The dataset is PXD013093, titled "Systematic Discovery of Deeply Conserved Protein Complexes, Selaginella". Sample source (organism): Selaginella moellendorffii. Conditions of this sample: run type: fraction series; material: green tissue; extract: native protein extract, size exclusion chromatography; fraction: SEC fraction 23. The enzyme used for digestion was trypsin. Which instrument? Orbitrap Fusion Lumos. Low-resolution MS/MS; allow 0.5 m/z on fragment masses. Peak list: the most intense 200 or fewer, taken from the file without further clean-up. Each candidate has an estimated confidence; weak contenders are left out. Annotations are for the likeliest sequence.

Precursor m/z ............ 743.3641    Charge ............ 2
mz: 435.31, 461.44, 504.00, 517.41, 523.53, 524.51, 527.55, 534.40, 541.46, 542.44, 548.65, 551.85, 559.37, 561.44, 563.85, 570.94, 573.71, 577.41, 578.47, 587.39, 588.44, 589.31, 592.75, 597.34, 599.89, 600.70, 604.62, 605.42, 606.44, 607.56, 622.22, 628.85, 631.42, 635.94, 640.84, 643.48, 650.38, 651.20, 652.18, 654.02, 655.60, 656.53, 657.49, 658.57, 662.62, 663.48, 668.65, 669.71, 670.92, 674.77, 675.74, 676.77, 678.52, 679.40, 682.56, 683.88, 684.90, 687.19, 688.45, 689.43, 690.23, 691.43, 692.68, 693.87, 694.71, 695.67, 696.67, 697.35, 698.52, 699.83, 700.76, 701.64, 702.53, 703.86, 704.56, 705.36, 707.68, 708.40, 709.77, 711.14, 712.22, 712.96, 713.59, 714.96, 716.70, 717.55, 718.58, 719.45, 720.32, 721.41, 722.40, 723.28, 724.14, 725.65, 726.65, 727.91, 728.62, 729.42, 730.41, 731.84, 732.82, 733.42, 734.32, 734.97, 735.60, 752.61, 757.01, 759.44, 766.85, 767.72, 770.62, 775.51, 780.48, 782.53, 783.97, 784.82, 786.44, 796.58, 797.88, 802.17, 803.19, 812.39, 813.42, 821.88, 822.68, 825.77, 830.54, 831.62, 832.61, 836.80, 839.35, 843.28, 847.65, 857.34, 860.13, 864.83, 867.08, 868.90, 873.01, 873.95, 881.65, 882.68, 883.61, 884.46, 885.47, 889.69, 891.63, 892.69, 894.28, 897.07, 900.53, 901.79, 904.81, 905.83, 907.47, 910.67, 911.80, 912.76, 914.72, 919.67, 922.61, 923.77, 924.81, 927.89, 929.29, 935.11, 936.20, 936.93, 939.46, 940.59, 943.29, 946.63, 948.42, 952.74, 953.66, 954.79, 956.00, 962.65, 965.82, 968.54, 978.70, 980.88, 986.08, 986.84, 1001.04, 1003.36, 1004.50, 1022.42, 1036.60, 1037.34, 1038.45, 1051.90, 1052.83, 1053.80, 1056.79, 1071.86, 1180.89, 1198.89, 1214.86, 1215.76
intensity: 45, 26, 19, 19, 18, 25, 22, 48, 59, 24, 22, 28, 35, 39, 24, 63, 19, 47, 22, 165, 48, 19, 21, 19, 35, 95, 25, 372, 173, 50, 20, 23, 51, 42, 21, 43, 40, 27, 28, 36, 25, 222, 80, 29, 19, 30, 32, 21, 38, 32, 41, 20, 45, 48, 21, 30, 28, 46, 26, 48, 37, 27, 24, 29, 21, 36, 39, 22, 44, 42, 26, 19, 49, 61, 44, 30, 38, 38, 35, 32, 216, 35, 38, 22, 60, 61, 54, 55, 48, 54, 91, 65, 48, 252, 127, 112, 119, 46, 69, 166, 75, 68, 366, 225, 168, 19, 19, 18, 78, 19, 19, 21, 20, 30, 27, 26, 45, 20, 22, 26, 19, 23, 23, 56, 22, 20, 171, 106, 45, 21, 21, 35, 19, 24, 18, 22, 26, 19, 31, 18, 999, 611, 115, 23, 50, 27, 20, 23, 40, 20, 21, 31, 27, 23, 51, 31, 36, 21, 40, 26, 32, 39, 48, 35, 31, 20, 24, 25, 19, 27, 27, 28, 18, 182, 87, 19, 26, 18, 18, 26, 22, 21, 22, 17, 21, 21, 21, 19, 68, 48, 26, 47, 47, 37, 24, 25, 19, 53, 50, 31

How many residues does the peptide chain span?
14 amino acid residues.

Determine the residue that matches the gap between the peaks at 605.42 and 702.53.
Gap: 97.11 | Match: proline (P) | Residue mass: 97.05

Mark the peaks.
656.53 -> y6; 881.65 -> y9; 952.74 -> y10; 435.31 -> b3; 534.40 -> b4; 605.42 -> b5; 702.53 -> b6; 830.54 -> b8; 587.39 -> b5-H2O; 734.32 -> p-H2O 2+; 588.44 -> b5-H2O isotope; 606.44 -> b5 isotope; 657.49 -> y6 isotope; 831.62 -> b8 isotope; 882.68 -> y9 isotope; 953.66 -> y10 isotope

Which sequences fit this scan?
TWM(ox)VAPGAPGTEPR (confidence 95%)